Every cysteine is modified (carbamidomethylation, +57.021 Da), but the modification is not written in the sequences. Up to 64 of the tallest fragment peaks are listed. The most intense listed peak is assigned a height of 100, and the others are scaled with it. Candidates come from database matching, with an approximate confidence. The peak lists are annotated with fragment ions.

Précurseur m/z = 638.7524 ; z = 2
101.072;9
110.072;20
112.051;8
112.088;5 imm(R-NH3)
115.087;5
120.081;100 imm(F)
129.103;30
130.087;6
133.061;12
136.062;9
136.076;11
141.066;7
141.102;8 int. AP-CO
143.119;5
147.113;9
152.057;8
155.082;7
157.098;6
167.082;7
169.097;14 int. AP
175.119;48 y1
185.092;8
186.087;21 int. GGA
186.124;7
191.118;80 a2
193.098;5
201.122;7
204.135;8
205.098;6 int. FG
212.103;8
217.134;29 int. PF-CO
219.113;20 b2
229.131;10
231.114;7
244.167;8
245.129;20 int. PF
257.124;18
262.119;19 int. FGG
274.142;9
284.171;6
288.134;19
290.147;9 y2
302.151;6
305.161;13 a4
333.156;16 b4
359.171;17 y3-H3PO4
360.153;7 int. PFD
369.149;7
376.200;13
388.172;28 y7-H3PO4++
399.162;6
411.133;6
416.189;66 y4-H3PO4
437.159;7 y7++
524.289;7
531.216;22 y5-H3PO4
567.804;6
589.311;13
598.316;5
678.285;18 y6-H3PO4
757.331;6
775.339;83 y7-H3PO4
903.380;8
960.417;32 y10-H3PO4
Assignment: AFGGAPFDGS(+79.97)DR (confident)
Elemental formula: C52H74N15O21P
Calculated monoisotopic mass: 1275.4921 Da
Error: -1.5 ppm
Matched intensity: 66%
Cleavages seen: 5 of 11
Protein: GYF domain-containing protein (NCU09657, Q7S266)
Stretches of unproven order: A1-F2, P6-S10

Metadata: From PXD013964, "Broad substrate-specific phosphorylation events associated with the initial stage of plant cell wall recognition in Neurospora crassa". The sample derives from Neurospora crassa. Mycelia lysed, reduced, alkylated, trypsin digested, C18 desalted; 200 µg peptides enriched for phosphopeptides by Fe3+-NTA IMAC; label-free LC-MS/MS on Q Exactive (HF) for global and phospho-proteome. Digestion: trypsin.